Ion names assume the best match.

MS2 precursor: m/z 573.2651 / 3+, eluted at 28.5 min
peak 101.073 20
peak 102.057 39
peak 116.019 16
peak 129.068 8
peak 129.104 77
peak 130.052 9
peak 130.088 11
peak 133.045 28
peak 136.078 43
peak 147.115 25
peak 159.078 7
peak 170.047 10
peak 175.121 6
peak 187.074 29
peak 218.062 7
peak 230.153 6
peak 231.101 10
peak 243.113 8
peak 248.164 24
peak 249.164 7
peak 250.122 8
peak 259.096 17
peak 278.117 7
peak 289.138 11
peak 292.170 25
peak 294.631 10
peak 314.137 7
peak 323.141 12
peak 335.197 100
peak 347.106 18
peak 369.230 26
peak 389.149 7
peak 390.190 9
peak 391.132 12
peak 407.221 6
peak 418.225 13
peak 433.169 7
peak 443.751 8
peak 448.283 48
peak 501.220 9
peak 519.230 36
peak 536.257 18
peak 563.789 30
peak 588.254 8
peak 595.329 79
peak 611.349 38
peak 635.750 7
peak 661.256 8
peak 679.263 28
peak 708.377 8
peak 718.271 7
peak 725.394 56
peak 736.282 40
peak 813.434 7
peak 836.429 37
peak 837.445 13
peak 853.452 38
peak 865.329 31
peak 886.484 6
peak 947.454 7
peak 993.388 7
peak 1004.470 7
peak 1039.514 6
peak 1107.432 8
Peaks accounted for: 147.115 y1; 248.164 y2; 335.197 y3; 448.283 y4; 611.349 y5; 725.394 y6; 853.452 y7; 1039.514 y9; 289.138 b2; 390.190 b3; 519.230 b4; 679.263 b5; 736.282 b6; 865.329 b7; 433.169 b7++; 993.388 b8; 1107.432 b9; 635.750 b10++; 129.104 y1-H2O; 130.088 y1-NH3; 230.153 y2-H2O; 836.429 y7-NH3; 418.225 y7-H2O++; 501.220 b4-H2O; 661.256 b5-H2O; 718.271 b6-H2O; 159.078 int GE-CO; 187.074 int GE; 218.062 int C(cam)G; 231.101 int TE; 243.113 int QN; 250.122 int NY-CO; 278.117 int NY; 347.106 int EC(cam)G; 391.132 int C(cam)TE; 101.073 Q immonium; 102.057 E immonium; 133.045 C(cam) immonium; 136.078 Y immonium
First choice: KC(cam)TEC(cam)GEQNYISTK [0.99]
Elemental formula: C69H112N20O27S2
Matched intensity: 72%
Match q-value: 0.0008
From protein: Large ribosomal subunit protein bL33 (rpmG, A0A1D2L7K7)
Location: 8-21
Species: Brochothrix thermosphacta
Observed mass: 1716.773 Da
Peptide ends: one end was not made by the enzyme
Order taken from the database: K1-C2

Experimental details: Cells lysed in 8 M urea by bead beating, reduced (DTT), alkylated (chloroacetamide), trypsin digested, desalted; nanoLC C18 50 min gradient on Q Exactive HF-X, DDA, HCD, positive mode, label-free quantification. Sample details: material: bacterial cells; medium: meat simulation medium; time: exponential growth phase. The digest was prepared with trypsin. Instrument used: Q Exactive HF-X. Fragmentation used: HCD.